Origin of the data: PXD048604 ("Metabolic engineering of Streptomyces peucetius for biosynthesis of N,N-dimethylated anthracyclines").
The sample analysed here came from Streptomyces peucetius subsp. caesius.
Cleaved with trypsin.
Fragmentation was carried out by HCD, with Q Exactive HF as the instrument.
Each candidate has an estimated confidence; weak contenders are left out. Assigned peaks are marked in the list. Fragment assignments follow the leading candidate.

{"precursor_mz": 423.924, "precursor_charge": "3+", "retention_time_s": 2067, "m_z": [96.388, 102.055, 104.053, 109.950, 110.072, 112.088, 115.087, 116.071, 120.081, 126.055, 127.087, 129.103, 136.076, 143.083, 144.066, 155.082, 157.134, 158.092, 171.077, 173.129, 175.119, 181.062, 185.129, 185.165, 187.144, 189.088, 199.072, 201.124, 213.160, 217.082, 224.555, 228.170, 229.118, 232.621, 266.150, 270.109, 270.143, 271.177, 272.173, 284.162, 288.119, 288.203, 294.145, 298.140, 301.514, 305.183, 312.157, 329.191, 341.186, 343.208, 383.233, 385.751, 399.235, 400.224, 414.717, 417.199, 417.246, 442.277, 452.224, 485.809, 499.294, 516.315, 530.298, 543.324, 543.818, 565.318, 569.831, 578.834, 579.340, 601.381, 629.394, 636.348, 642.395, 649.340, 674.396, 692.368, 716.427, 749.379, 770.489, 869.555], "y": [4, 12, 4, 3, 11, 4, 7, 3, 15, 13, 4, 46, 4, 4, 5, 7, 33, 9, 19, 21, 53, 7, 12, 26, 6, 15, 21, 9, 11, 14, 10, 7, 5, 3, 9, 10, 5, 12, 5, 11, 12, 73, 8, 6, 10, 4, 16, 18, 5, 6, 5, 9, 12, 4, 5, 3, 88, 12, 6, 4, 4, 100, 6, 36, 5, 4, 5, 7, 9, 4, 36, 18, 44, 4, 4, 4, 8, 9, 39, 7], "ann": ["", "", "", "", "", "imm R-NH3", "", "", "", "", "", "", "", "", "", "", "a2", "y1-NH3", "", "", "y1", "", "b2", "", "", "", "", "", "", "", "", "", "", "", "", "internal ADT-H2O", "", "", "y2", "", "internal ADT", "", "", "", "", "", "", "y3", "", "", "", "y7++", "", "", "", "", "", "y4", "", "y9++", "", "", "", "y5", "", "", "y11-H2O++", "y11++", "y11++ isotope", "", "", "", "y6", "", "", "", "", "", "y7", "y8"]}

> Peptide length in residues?
It contains 12 residues.

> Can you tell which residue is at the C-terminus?
Arginine (R).

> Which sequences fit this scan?
LADTVKVTIGPR
Certainty: 0.99
Could also be: none found

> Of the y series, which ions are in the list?
y1, y2, y3, y4, y5, y6, y7, y8, y9 and y11.

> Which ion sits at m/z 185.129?
m/z 185.129 is labelled b2, which refers to the first 2 residues (LA), charge 1+.

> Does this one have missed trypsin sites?
Count: 1. Location: after K6.

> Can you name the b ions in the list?
b2.